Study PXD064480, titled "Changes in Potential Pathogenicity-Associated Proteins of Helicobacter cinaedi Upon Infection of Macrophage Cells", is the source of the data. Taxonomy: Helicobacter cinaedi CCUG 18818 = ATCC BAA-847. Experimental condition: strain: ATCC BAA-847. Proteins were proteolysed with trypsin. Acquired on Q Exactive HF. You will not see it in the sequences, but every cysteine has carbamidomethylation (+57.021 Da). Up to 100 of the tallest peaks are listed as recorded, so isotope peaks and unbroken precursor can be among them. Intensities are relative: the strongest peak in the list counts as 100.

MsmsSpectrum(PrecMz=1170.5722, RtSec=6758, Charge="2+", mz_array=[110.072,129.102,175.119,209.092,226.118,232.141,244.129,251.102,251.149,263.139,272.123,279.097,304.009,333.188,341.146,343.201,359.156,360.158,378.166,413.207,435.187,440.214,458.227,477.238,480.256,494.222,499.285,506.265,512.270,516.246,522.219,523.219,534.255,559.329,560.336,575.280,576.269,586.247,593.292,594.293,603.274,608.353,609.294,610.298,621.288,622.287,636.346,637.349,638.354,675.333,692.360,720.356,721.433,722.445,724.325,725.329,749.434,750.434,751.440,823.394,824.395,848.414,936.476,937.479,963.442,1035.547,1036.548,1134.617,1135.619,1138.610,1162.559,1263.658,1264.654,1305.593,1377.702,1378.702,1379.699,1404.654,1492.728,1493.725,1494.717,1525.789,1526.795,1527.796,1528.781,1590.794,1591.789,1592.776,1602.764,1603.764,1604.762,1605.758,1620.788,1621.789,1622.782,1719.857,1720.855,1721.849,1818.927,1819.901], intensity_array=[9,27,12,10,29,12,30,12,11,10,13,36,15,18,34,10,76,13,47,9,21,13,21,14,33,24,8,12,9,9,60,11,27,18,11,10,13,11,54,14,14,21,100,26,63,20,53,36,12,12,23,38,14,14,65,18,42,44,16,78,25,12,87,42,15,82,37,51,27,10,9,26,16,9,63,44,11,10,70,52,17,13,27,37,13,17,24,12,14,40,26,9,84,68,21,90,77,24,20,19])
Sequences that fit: {"DKDYVVQDNEVVIVDEFTGR": "almost certain"}
Modified residues: none
Precursor error: +0.7 ppm
Protein match: Protein translocase subunit SecA (secA, A0AAI8MM41)
Protein positions: 307-326
Organism: Helicobacter cinaedi
Neutral mass: 2339.130 Da
Stretches of unproven order: D1-K2
Peaks accounted for: 609.294 y5, 1719.857 y15, 936.476 y8, 1620.788 y14, 1035.547 y9, 823.394 y7, 1720.855 y15 isotope, 359.156 b3, 1492.728 y13, 1621.789 y14 isotope, 724.325 y6, 621.288 b5, 1377.702 y12, 522.219 b4, 593.292 a5, 1493.725 y13 isotope, 1134.617 y10, 378.166 int(DYV), 1378.702 y12 isotope, 937.479 y8 isotope, 1603.764 y14-NH3, 720.356 b6, 1036.548 y9 isotope, 279.097 int(DY), 341.146 b3-H2O, 480.256 y4, 244.129 b2, 226.118 b2-H2O, 1135.619 y10 isotope, 1263.658 y11, 610.298 y5 isotope, 1604.762 y14-NH3 isotope, 824.395 y7 isotope, 1721.849 y15 2nd isotope, 494.222 a4, 692.360 a6, 435.187 int(EFTG), 1622.782 y14 2nd isotope, 622.287 b5 isotope, 1818.927 y16, 725.329 y6 isotope, 333.188 y3, 1494.717 y13 2nd isotope, 1264.654 y11 isotope, 963.442 b8, 603.274 b5-H2O, 1602.764 y14-H2O, 594.293 a5 isotope, 477.238 int(DYVV), 360.158 b3 isotope, 848.414 b7, 175.119 y1, 251.102 int(DY-CO), 232.141 y2, 523.219 b4 isotope, 1379.699 y12 2nd isotope, 263.139 int(YV), 1404.654 b12, 1305.593 b11, 1605.758 y14-NH3 2nd isotope